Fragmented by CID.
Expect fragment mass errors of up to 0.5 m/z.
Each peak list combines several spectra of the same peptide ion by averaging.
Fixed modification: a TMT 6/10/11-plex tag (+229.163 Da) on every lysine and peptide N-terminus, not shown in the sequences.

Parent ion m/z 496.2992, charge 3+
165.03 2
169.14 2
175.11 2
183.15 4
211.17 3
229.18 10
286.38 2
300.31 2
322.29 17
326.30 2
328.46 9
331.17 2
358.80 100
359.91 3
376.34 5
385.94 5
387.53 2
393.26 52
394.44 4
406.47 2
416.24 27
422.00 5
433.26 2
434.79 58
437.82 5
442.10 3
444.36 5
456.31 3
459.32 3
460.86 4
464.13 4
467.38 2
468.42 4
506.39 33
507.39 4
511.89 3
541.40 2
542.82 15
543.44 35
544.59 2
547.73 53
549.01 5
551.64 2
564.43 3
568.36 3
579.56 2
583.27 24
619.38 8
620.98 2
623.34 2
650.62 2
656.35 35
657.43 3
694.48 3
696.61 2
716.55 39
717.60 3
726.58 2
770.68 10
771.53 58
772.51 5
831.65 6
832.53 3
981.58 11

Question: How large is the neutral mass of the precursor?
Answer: 1485.876 Da; that is (m/z − 1.00728) times 3.

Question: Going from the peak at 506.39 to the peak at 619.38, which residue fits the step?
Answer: A difference of 112.99 is observed; it matches leucine or isoleucine (L/I), residue mass 113.08.

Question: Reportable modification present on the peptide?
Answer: The answer is no.

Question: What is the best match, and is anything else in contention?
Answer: DVVLDPLLAFR
Probability: 99%
Other possibilities: none close

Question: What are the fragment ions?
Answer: {"358.80": "y6++", "771.53": "b5+", "434.79": "b6++", "547.73": "b8++", "393.26": "y3+", "716.55": "y6+", "543.44": "b3+", "506.39": "y4+", "416.24": "y7++", "583.27": "b9++", "322.29": "y2+", "981.58": "b7+", "619.38": "y5+", "831.65": "y7+", "444.36": "b2+", "772.51": "b5+ M+1", "376.34": "y3-NH3+", "394.44": "y3+ M+1", "507.39": "y4+ M+1", "832.53": "y7+ M+1", "717.60": "y6+ M+1", "544.59": "b3+ M+1"}

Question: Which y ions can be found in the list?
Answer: y2, y3, y4, y5, y6 and y7.

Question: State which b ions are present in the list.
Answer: b2, b3, b5, b6, b7, b8 and b9.